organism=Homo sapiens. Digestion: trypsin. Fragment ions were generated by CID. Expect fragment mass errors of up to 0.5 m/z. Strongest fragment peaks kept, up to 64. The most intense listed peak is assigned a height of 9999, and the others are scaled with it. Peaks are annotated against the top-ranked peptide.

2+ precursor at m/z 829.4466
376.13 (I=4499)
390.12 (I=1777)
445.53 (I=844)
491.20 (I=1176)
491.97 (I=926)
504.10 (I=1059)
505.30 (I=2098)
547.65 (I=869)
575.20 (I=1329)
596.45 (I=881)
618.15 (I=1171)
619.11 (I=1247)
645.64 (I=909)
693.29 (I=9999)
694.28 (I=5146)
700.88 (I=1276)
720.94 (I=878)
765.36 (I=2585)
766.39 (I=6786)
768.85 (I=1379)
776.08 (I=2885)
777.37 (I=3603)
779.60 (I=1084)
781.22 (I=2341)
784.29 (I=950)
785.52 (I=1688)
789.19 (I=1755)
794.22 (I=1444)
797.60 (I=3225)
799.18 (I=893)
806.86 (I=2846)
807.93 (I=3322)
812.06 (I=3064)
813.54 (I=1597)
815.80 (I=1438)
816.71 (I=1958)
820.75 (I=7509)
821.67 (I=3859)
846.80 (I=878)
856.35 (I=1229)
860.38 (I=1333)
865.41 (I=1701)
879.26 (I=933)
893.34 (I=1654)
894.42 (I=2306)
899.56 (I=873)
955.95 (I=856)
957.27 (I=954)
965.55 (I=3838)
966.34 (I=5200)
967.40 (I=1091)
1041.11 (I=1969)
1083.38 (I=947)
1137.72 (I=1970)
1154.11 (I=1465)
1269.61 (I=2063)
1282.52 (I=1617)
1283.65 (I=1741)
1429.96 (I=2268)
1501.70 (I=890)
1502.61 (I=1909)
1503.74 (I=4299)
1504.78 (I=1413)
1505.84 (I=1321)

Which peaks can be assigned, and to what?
{"376.13": "y1 +K[TMT6plex]", "505.30": "y2 +E", "765.36": "y4 +FL", "965.55": "y6 +TV", "390.12": "b1 +[TMT6plex]-C[Carbamidomethyl]", "491.20": "b2 +T", "693.29": "b4 +SD", "794.22": "b5 +T", "893.34": "b6 +V", "1282.52": "b9 +FLE", "865.41": "a6", "820.75": "prec-H2O++", "694.28": "b4 isotope"}

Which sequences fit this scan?
* [TMT6plex]-C[Carbamidomethyl]TSDTVFLEK[TMT6plex] - very high, 99%

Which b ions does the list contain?
b1, b2, b4, b5, b6 and b9.

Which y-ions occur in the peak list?
y1, y2, y4 and y6.